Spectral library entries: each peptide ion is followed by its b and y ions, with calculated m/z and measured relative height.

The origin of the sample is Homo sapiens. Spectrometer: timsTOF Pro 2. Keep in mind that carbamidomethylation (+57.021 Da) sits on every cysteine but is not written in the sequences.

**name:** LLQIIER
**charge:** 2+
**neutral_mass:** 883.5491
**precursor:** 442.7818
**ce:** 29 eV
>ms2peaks
227.175;12.5 b2
304.162;17.2 y2
355.234;20.0 b3
417.246;6.8 y3
530.330;40.1 y4
658.388;100.0 y5
771.472;11.7 y6
$$$$

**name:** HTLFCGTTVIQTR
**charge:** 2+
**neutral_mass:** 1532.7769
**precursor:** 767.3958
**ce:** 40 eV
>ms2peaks
239.114;7.3 b2
499.266;62.8 b4
659.297;52.5 b5
716.318;6.6 b6
717.425;47.4 y6
817.366;55.5 b7
818.473;7.3 y7
875.495;100.0 y8
1017.482;6.6 b9
1035.525;54.7 y9
1130.566;27.0 b10
1182.594;8.8 y10
1295.678;43.8 y11
1396.725;32.8 y12
$$$$

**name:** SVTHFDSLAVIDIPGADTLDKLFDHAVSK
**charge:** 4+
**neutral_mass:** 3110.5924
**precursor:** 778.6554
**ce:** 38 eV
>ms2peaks
288.155;3.6 b3
333.213;8.3 y3
404.250;7.1 y4
425.214;11.1 b4
444.217;16.1 b8++
479.735;7.0 b9++
522.795;14.7 y9++
529.269;16.2 b10++
541.309;21.4 y5
572.283;6.1 b5
585.811;5.9 b11++
636.851;8.7 y11++
643.325;7.4 b12++
656.336;10.6 y6
687.310;11.4 b6
687.375;7.4 y12++
744.888;1.8 y13++
748.393;3.4 b14++
774.342;4.0 b7
780.407;4.7 y14++
803.405;5.7 y7
808.918;14.6 y15++
857.444;100.0 y16++
887.426;18.5 b8
913.986;7.3 y17++
916.489;4.9 y8
958.463;39.1 b9
971.499;25.8 y18++
1028.042;20.6 y19++
1034.515;3.2 b20++
1044.584;4.7 y9
1057.531;22.9 b10
1077.576;4.9 y20++
1113.094;8.2 y21++
1159.611;13.0 y10
1170.615;10.5 b11
1228.639;2.7 b23++
1272.695;5.1 y11
1285.642;6.9 b12
1286.152;5.6 b24++
1373.742;4.5 y12
1398.726;1.9 b13
1488.769;4.3 y13
$$$$

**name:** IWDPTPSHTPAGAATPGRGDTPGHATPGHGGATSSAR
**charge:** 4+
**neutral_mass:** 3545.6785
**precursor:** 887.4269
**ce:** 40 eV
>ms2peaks
300.171;55.5 b2
415.198;62.1 b3
499.244;100.0 y11++
521.268;26.3 y5
682.327;49.6 y15++
706.348;86.9 y8
781.377;61.3 y17++
797.383;35.8 b7
900.428;86.1 y10
934.442;53.3 b8
997.481;22.6 y11
1189.567;6.6 b24++
1225.086;13.9 b25++
1686.791;6.6 b36++
$$$$

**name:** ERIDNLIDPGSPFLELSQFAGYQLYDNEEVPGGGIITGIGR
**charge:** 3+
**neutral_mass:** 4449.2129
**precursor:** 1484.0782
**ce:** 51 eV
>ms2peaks
402.246;75.6 y4
503.294;30.3 y5
613.349;41.5 y13++
616.378;17.1 y6
741.389;32.2 b6
786.483;60.5 y8
843.505;43.4 y9
854.473;27.0 b7
930.479;39.5 y18++
969.500;100.0 b8
997.579;59.2 y11
1013.018;49.3 b18++
1066.553;25.7 b9
1096.647;39.5 y12
1122.071;33.5 b20++
1123.574;17.8 b10
1210.606;38.2 b11
1225.690;6.6 y13
1296.142;28.3 b23++
1352.684;50.0 b24++
1377.690;43.4 y26++
$$$$

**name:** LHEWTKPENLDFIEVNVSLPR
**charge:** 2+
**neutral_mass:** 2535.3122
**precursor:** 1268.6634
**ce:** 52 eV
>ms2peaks
380.193;100.0 b3
385.256;83.2 y3
472.288;86.9 y4
571.356;54.2 y5
667.320;73.8 b5
795.415;77.6 b6
892.468;38.3 b7
1173.663;39.3 y10
1248.637;58.0 b10
1288.690;53.3 y11
$$$$

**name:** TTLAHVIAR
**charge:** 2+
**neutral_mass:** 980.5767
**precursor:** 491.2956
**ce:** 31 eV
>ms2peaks
359.240;100.0 y3
458.309;39.1 y4
595.367;78.9 y5
623.351;37.5 b6
666.405;56.2 y6
779.489;89.1 y7
880.536;37.5 y8
$$$$

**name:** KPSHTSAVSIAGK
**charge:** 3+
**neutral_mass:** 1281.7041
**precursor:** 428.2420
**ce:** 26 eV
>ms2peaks
275.171;36.4 y3
388.255;32.4 y4
448.235;36.8 b9++
450.246;24.4 b4
475.287;30.8 y5
485.769;32.8 y10++
529.285;44.4 y11++
568.807;42.4 b12++
574.356;48.4 y6
577.812;100.0 y12++
645.393;41.6 y7
709.363;37.2 b7
732.425;26.8 y8
808.431;23.2 b8
833.473;11.6 y9
895.463;34.8 b9
970.532;26.0 y10
$$$$

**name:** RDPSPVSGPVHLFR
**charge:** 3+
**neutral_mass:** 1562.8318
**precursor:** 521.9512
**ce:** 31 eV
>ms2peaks
277.140;76.8 b5++
322.187;72.8 y2
336.203;83.2 y5++
369.188;53.6 b3
370.190;98.4 b7++
384.729;100.0 y6++
413.240;68.0 y7++
435.271;50.4 y3
447.227;82.4 b9++
456.220;81.6 b4
572.330;86.4 y4
652.341;76.8 b6
671.399;55.2 y5
739.373;42.4 b7
768.452;53.6 y6
796.395;47.2 b8
825.473;76.8 y7
893.448;85.6 b9
912.505;100.0 y8
992.516;16.8 b10
1011.573;32.8 y9
$$$$

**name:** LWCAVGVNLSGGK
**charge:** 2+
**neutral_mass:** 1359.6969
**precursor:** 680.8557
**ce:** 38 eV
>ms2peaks
460.201;100.0 b3
461.272;27.1 y5
531.238;56.8 b4
575.315;61.9 y6
674.383;31.3 y7
731.405;41.5 y8
786.397;61.9 b7
830.473;39.8 y9
901.510;67.8 y10
1061.541;94.1 y11
1247.620;39.8 y12
$$$$

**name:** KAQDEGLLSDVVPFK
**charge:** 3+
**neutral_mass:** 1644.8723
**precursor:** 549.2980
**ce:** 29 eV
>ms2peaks
294.181;17.4 y2
391.234;100.0 y3
396.219;47.4 y7++
428.232;45.8 b8++
490.302;17.0 y4
572.267;41.3 b5
589.371;9.7 y5
629.289;73.3 b6
704.398;42.9 y6
742.373;53.9 b7
791.430;76.1 y7
855.457;45.8 b8
904.514;27.5 y8
942.489;10.1 b9
1017.598;19.4 y9
1057.516;18.6 b10
1074.619;24.3 y10
1156.584;25.9 b11
$$$$

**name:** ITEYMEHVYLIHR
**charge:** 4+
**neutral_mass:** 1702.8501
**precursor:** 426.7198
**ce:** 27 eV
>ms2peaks
312.178;66.2 y2
425.262;34.6 y3
469.272;100.0 y7++
502.231;75.4 b8++
533.793;89.2 y8++
538.346;53.1 y4
599.313;91.6 y9++
680.845;69.2 y10++
701.409;50.0 y5
745.366;76.2 y11++
800.478;48.5 y6
937.537;40.0 y7
1066.579;81.5 y8
$$$$

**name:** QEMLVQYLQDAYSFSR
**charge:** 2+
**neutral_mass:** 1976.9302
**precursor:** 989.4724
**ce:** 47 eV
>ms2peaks
389.149;38.7 b3
409.219;52.2 y3
496.251;55.5 y4
502.233;32.3 b4
601.301;66.5 b5
659.315;56.2 y5
730.352;45.8 y6
845.379;36.1 y7
892.423;38.1 b7
973.437;35.5 y8
1005.507;15.5 b8
1086.521;34.2 y9
1249.585;100.0 y10
1377.643;28.4 y11
1476.712;14.8 y12
$$$$

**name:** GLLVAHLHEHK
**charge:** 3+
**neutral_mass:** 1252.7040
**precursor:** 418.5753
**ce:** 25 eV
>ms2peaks
284.172;32.8 y2
400.712;100.0 y6++
413.214;23.8 y3
436.230;28.9 y7++
485.764;38.7 y8++
542.307;46.4 y9++
550.273;35.3 y4
591.361;28.9 b6
598.849;19.2 y10++
663.357;75.3 y5
800.416;62.1 y6
871.453;35.3 y7
970.522;9.4 y8
$$$$